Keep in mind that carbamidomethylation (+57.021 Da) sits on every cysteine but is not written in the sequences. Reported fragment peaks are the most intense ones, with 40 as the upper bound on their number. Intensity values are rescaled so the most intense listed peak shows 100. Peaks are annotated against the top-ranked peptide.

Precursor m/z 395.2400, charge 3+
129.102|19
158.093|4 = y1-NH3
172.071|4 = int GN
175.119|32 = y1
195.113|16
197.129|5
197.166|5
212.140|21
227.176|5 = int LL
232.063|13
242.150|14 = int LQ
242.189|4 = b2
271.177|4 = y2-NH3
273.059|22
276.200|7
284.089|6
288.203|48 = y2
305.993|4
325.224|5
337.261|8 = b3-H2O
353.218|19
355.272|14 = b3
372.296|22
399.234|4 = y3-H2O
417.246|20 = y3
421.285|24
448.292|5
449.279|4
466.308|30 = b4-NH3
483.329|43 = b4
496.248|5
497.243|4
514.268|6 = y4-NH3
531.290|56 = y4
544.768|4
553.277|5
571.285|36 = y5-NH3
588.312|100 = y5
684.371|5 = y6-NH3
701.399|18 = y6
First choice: KLLQIGNELR
Confidence: 0.90
PTMs: none
Formula: C52H94N16O15
Calculated monoisotopic mass: 1182.7085 Da
Error: -8.7 ppm
Cleavages seen: 8 of 9
From protein: CREB3 regulatory factor (CREBRF, Q8IUR6)
Taxon: Homo sapiens
Residues whose order the peaks leave open: K1-L2

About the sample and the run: The material is from Homo sapiens. Cleavage enzyme: trypsin. Fragmented using HCD.